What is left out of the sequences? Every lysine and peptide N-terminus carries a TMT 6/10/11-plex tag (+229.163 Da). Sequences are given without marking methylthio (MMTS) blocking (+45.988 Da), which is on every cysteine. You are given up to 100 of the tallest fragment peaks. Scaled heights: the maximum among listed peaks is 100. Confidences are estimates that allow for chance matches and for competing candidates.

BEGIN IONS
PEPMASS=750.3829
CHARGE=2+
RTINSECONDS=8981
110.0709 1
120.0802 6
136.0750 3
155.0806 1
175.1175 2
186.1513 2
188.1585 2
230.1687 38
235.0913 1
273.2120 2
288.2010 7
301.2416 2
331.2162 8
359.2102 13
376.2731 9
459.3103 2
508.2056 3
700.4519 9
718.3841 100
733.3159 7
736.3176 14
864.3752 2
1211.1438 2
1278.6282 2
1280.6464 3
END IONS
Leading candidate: ECLDQLM(+15.99)K (99%)
Precursor error: -5.8 ppm | Matched intensity: 82% | Backbone bonds with an ion: 5 of 7 | Protein's organism: Rattus norvegicus | Residues the ladder does not order: L3-D4, L6-M7
Peak labels:
| m/z | ion |
|---|---|
| 230.1687 | cleaved tag |
| 331.2162 | a1 |
| 359.2102 | b1 |
| 376.2731 | y1 |
| 459.3103 | y2-CH4SO |
| 508.2056 | b2 |
| 700.4519 | y4-CH4SO |
| 718.3841 | precursor-CH4SO++ |
| 736.3176 | b4 |
| 864.3752 | b5 |

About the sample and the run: Organisms in this study: Mus musculus and Rattus norvegicus. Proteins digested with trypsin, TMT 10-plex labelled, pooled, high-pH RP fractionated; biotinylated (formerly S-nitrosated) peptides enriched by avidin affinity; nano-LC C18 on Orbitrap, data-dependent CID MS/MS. Enzyme: trypsin. Data were collected on Q Exactive HF.